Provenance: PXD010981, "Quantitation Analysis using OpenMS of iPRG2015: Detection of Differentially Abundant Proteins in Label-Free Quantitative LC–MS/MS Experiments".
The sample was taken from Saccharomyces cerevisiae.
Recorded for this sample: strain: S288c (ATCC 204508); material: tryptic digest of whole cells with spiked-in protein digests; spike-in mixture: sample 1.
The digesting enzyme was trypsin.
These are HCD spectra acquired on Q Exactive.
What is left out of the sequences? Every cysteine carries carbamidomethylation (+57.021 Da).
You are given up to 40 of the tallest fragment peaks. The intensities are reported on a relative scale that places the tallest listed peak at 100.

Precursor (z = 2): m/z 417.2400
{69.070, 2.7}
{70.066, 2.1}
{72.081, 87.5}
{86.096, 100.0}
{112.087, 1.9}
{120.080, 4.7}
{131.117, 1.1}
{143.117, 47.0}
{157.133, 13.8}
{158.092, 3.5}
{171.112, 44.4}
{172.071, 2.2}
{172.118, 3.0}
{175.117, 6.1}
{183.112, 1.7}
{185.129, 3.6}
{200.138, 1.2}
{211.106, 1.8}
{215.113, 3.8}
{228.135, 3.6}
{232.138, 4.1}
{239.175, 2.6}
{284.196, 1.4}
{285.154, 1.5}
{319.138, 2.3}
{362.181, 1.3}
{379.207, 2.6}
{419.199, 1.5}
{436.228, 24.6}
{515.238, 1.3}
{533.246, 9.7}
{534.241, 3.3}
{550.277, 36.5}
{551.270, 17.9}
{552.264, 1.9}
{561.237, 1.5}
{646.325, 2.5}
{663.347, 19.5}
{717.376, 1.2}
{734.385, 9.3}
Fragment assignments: y1 +R = 175.117; y4 +LMM = 550.277; b2 +GL = 171.112; b3 +I = 284.196; y1-NH3 = 158.092; a2 = 143.117; immonium L/I = 86.096; immonium R-NH3 = 112.087
Candidate peptides:
- GLILMMR (70%)
- other (30%)
Observed mass: 832.465 Da